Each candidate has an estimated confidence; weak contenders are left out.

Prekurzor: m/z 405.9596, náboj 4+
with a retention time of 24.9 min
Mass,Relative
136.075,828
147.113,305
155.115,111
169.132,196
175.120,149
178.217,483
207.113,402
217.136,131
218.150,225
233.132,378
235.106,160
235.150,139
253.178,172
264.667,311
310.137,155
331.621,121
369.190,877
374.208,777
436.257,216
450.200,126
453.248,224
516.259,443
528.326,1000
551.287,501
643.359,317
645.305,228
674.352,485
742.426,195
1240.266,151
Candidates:
1) RPDFEAYVDPQKR (secure, 99%)
Mods: none | Monoisotopic mass: 1619.8056 Da | Intensity explained: 47% | Bonds covered: 8 of 12 | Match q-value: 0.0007 | Residues whose order the peaks leave open: R1-D3, P10-K12
Peak assignments:
136.075: Y immonium
175.120: y1+
264.667: y4++
369.190: b3+
453.248: y7++
516.259: b4+
528.326: y4+
643.359: y5+
645.305: b5+
742.426: y6+

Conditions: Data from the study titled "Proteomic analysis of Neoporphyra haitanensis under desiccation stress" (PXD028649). Source organism: Pyropia haitanensis. The study asks how the intertidal red alga Neoporphyra haitanensis responds at the protein level to desiccation and rehydration cycling. Thalli were air-dried to set relative water contents and then rehydrated. These runs compare fully hydrated thalli with thalli dried to 5% relative water content, using label-free proteomics. The sample: material: thalli; treatment: desiccation to 5% relative water content. Proteolytic enzyme: trypsin. MS/MS on Orbitrap Fusion Lumos, fragmentation by HCD.